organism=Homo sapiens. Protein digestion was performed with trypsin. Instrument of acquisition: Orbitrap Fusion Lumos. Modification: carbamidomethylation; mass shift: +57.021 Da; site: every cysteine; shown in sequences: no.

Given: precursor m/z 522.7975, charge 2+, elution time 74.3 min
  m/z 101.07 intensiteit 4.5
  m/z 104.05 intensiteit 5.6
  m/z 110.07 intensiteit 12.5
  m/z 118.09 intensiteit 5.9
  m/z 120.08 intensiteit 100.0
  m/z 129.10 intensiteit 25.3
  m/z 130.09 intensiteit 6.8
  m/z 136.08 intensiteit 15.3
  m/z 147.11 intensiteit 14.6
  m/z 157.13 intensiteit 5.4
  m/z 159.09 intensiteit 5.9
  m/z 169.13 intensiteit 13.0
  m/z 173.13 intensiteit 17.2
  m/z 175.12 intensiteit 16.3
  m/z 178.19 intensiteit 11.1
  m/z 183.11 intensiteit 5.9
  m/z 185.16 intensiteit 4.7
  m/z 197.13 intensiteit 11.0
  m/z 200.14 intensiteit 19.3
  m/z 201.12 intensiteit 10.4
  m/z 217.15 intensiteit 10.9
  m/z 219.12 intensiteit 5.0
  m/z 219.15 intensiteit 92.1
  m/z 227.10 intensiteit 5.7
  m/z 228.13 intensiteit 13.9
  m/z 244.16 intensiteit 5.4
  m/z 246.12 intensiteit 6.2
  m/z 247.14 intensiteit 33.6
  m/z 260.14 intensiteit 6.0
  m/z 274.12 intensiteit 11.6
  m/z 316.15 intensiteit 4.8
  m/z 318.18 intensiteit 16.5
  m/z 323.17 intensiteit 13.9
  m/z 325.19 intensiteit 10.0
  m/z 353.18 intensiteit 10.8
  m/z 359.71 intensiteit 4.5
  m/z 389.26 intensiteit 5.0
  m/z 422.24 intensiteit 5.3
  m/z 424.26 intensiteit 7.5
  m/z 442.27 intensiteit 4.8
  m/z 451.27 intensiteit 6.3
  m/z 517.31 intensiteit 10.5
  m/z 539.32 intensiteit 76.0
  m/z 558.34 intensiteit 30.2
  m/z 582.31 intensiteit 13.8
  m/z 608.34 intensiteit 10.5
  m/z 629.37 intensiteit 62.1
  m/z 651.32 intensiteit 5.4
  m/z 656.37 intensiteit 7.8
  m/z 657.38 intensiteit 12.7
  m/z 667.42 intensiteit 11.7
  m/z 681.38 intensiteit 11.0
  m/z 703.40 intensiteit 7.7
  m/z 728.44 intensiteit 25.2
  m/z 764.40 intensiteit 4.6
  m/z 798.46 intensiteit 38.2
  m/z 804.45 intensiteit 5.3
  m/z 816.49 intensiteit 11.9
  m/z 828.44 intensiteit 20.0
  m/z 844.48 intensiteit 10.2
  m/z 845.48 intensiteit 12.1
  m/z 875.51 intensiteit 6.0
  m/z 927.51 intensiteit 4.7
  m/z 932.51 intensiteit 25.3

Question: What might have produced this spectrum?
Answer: FVMKPPQVV [99%]

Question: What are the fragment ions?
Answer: 118.09 y1, 217.15 y2, 442.27 y4, 539.32 y5, 667.42 y6, 798.46 y7, 247.14 b2, 828.44 b7, 927.51 b8, 424.26 y4-18, 219.15 a2, 323.17 internal PPQ, 325.19 internal PQV, 422.24 internal PPQV, 451.27 internal KPPQ, 101.07 imm. Q, 104.05 imm. M, 120.08 imm. F

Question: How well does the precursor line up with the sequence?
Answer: With a calculated m/z of 522.7992, the error comes to -3.2 ppm.

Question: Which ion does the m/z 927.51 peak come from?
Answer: The peak at m/z 927.51 comes from b8, that is, the first 8 residues (FVMKPPQV), charge 1+.

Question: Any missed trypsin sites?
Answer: The peptide contains none.

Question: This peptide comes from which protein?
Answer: Eukaryotic translation initiation factor 2 subunit 2 (EIF2S2, P20042), residues 202 to 210.